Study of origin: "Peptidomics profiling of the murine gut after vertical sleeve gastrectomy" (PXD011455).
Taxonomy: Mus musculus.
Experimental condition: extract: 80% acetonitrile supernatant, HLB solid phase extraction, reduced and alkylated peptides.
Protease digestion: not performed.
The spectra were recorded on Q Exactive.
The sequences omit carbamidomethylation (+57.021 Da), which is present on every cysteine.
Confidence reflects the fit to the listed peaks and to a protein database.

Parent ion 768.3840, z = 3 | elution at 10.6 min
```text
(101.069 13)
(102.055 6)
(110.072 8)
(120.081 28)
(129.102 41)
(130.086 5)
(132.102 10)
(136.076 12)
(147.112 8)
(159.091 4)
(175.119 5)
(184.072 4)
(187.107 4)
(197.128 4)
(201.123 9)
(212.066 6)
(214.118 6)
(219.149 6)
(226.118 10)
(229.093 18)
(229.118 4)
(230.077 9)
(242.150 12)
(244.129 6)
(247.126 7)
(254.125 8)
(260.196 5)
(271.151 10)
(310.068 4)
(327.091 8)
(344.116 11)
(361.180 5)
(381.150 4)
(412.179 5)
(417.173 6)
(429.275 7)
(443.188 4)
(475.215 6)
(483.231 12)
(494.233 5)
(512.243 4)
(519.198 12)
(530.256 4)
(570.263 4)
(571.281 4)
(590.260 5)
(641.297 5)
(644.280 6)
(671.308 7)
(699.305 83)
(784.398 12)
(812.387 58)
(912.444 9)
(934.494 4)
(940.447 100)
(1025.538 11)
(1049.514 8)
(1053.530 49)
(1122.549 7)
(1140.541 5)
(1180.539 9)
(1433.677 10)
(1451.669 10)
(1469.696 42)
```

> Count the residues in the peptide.
21 residues in total.

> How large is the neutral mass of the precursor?
2302.130 Da. Working: subtract the proton mass 1.00728 from the m/z, then multiply by 3.

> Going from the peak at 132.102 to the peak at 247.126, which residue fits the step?
The distance between the peaks is 115.024, which fits the residue mass of aspartate (D), 115.027.

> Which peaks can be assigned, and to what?
imm(Q) = 101.069, imm(E) = 102.055, imm(F) = 120.081, y1 = 132.102, int(LS) = 201.123, int(VN) = 214.118, int(NN) = 229.093, y2-H2O = 229.118, int(ND) = 230.077, int(LQ) = 242.150, y2 = 247.126, b2-NH3 = 254.125, b2 = 271.151, int(VNND) = 443.188, y4 = 475.215, b4 = 483.231, b5 = 570.263, a6 = 671.308, b6 = 699.305, a7 = 784.398, b7 = 812.387, b8 = 940.447, a9 = 1025.538, b9 = 1053.530, b10-H2O = 1122.549, b14 = 1469.696

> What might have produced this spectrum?
NRPDSELQLSTGNGLFVNNDL
Conf.: 0.99

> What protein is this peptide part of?
Alpha-1-antitrypsin 1-1 (Serpina1a, P07758), residues 122 to 142 (other genes whose proteins hold it: 4).